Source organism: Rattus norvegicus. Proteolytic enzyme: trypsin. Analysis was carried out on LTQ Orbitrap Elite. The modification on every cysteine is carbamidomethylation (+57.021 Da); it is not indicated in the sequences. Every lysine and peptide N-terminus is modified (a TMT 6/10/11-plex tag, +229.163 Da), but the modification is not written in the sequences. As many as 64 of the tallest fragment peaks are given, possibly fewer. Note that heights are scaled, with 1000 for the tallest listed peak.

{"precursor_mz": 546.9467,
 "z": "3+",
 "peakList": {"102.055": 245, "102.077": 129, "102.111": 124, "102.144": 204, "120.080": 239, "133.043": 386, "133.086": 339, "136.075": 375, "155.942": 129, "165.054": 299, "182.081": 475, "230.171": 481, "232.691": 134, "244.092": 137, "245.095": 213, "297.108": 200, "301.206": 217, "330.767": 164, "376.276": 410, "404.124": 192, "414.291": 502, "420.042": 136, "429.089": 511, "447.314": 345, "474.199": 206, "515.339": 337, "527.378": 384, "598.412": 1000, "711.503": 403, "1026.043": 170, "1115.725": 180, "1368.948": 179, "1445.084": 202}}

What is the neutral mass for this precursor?
With 1.00728 as the proton mass, (m/z − 1.00728) × 3 = 1637.818 Da.

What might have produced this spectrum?
* ALLAICAGDVEDY	99%

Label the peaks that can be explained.
b4	598.41
b2	414.29
whole tag	230.17
y1	182.08
b5	711.50
Imm-C(cam)	133.04
b3	527.38
Imm-Y	136.08
Imm-E	102.06
b1	301.21
y2	297.11
int(CAGD)	404.12
int(AGD)	244.09

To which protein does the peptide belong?
Annexin A10 (Anxa10, A0ABK0L9T9), residues 317 to 329.

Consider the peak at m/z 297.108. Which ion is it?
The peak at m/z 297.108 is assigned to y2, which represents the last 2 residues (DY), charge 1+.

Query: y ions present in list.
y1 and y2.

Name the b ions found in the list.
b1, b2, b3, b4 and b5.